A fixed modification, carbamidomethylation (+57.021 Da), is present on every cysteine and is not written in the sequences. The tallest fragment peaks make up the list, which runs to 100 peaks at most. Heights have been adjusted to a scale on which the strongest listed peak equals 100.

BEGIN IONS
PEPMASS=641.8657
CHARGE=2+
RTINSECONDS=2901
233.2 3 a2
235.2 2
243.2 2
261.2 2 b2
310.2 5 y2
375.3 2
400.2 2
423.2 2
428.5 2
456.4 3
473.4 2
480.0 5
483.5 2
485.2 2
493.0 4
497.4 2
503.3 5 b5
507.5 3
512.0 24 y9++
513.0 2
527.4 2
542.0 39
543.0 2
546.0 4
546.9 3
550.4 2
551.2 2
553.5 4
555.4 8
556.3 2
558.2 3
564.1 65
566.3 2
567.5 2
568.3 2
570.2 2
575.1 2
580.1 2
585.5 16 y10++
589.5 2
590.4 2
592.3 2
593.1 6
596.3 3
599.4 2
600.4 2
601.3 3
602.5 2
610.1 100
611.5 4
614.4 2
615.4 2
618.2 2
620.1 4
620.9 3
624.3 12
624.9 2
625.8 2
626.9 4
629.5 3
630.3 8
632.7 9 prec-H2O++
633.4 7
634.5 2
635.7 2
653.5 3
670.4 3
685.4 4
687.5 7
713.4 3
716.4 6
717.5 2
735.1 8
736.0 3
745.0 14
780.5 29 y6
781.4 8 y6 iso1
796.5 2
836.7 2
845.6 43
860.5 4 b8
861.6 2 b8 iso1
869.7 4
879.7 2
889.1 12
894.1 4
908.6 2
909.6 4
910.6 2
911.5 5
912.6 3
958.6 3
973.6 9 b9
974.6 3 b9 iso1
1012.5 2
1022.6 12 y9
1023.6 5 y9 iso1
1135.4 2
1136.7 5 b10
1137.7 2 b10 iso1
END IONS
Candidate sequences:
1. LFGGKPM[Oxidation]IIYK - 0.98
PTMs: oxidation on M7 | Share of listed intensity explained: 22% | Cleavages seen: 6 of 10 | Precursor neutral mass: 1281.717 Da | Termini: one end was not made by the enzyme | Order not fixed by the main ion series: G3-K5, P6-I8

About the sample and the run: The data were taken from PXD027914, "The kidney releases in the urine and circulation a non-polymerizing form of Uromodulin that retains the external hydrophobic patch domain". Species sampled: Homo sapiens. Sample conditions: method: Orbitrap Fusion Lumos, trypsin digest, CID. Proteins were proteolysed with trypsin. Spectra were acquired by CID fragmentation. Fragment m/z values are accurate only to about 0.5.